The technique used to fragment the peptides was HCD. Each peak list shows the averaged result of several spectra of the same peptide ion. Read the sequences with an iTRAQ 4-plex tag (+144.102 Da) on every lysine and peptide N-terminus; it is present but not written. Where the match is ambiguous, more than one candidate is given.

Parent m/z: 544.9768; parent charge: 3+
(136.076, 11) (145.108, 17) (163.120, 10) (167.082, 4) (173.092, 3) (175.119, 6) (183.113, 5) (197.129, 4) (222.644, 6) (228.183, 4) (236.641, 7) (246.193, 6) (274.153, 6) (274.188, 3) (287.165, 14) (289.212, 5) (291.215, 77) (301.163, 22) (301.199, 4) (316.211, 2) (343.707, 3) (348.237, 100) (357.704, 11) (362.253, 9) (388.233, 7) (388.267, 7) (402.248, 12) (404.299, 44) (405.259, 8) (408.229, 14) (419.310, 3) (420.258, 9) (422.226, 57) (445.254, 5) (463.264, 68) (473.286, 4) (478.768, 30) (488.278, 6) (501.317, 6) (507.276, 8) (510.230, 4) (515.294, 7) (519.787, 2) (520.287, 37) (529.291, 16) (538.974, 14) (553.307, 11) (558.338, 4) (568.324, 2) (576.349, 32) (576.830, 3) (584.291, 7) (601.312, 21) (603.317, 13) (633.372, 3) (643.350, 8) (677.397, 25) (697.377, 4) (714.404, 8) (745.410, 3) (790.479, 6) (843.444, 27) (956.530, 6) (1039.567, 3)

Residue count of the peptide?
Its length is 12 residues.

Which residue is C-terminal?
Lysine, i.e. K.

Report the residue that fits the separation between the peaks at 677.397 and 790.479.
The match is leucine or isoleucine (L/I): gap 113.082, residue mass 113.084.

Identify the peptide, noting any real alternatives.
{"GRNEIELTIDGK": 0.99}

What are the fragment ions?
cleaved tag at 145.108, b3(2+) at 236.641, y1-NH3 at 274.188, y1 at 291.215, b4(2+) at 301.163, y2 at 348.237, b5(2+) at 357.704, b6(2+) at 422.226, y3-H2O at 445.254, y3 at 463.264, b7(2+) at 478.768, b8-H2O(2+) at 520.287, b8(2+) at 529.291, parent-H2O(3+) at 538.974, y4-H2O at 558.338, y4 at 576.349, b9-H2O(2+) at 576.830, b4-NH3 at 584.291, b4 at 601.312, b10(2+) at 643.350, y5 at 677.397, b5-NH3 at 697.377, b5 at 714.404, y6 at 790.479, b6 at 843.444, b7 at 956.530, b8-H2O at 1039.567